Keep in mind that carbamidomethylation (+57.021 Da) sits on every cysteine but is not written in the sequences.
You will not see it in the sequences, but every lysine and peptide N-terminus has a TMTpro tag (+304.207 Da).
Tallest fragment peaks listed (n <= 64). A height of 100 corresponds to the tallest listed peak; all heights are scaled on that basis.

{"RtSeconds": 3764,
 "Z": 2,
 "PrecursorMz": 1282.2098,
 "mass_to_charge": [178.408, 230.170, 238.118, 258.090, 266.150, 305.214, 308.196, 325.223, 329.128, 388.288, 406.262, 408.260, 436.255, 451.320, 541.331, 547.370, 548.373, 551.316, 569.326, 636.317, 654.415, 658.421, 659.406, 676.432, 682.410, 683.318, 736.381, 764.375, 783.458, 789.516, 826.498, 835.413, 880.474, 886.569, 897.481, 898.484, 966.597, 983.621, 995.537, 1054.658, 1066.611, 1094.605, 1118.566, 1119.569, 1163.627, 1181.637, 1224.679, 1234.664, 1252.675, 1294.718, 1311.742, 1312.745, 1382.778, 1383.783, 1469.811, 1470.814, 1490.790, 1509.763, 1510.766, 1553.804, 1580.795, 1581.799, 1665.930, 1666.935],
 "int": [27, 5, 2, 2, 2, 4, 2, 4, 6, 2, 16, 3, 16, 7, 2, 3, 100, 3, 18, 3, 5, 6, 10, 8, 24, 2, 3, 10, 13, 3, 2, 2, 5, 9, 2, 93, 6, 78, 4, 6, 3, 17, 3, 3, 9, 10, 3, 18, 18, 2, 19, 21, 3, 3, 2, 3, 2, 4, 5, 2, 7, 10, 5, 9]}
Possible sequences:
- TYITDPVSAPCAPPLQPK (confidence 0.99)
Monoisotopic mass: 2562.4013 Da
Bond coverage: 16 of 17
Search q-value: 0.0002
Species: Homo sapiens
Observed mass: 2562.405 Da
Peak annotations:
ion	m/z
y1	451.320
y2	548.373
y3	676.432
y4	789.516
y5	886.569
y6	983.621
y7	1054.658
y9	1311.742
y10	1382.778
y11	1469.811
y13	1665.930
b1	406.262
b2	569.326
b3	682.410
b4	783.458
b5	898.484
b6	995.537
b7	1094.605
b8	1181.637
b9	1252.675
b11	1509.763
b12	1580.795
y3-H2O	658.421
y3-NH3	659.406
y6-NH3	966.597
y9-NH3	1294.718
b2-H2O	551.316
b5-H2O	880.474
b8-H2O	1163.627
b9-H2O	1234.664
a2	541.331
a3	654.415
a7	1066.611
a9	1224.679
internal-PC	258.090
internal-APP	266.150
internal-PPL	308.196
internal-APC	329.128
internal-PPLQ	436.255
internal-PCAPPL	636.317
tag ion	305.214
y9 iso1	1312.745
y10 iso1	1383.783
y11 iso1	1470.814
b11 iso1	1510.766
b12 iso1	1581.799
y13 iso1	1666.935

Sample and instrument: The sample material stems from Homo sapiens. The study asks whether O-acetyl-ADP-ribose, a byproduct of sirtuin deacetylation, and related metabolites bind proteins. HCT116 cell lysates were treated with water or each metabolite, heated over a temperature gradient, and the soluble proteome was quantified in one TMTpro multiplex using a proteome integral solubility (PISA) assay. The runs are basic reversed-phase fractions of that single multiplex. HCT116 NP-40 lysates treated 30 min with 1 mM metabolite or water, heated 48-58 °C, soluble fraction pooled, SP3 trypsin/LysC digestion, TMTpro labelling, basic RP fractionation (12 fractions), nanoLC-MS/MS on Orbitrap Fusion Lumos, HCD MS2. The sample: strain: HCT116; material: cell lysate; extract: soluble fraction after 48-58 °C heat gradient; multiplexed treatments: water control, O-acetyl-ADP-ribose, ADP-ribose, nicotinamide, NAD, AMP (1 mM each). The protein sample was treated with trypsin for digestion. Instrument and fragmentation method: Orbitrap Fusion Lumos, HCD.